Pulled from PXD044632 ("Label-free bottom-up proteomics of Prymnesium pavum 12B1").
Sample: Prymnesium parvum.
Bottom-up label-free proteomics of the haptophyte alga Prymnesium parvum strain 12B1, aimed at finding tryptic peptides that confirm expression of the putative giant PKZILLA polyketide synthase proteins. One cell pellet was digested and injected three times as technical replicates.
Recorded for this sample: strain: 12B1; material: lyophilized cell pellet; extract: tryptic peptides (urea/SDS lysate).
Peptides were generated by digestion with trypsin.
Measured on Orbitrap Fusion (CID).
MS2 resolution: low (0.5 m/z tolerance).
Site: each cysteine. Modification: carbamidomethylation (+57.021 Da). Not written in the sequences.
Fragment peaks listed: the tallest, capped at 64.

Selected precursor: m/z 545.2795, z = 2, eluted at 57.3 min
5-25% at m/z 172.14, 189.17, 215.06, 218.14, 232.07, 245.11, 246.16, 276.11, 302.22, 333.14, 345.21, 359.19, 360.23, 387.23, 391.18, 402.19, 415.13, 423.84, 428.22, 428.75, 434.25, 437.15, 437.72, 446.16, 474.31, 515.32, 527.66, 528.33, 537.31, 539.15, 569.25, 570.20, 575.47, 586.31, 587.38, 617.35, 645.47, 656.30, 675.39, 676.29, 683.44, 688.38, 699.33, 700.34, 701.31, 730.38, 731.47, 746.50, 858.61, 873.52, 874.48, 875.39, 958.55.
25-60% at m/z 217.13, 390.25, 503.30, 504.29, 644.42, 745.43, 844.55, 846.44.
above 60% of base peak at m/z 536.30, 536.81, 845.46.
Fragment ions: a2 (189.17); b2 (217.13); y2 (333.14); b3 (345.21); b4-H2O (428.22); y3 (434.25); b4 (446.16); a5 (515.32); parent-H2O^2 (536.30); y5 (644.42); y5 M+1 (645.47); b6 (656.30); y6 (745.43); y6 M+1 (746.50); y7 (873.52); y7 M+1 (874.48)
Proposed sequence: TDQTPITWK
ID confidence: 98%
PTMs: none
Elemental formula: C49H76N12O16
Theoretical neutral mass: 1088.5502 Da
Precursor mass error: -5.3 ppm
Share of listed intensity explained: 31%
Bonds covered: 5 of 8
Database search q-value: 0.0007
Protein: Myosin motor domain-containing protein (AB1Y20_003399, A0AB34JD81)
Residues: 461-469
Species: Prymnesium parvum
Measured neutral mass: 1088.544 Da
Residues the ladder does not order: T1-D2, P5-I6, W8-K9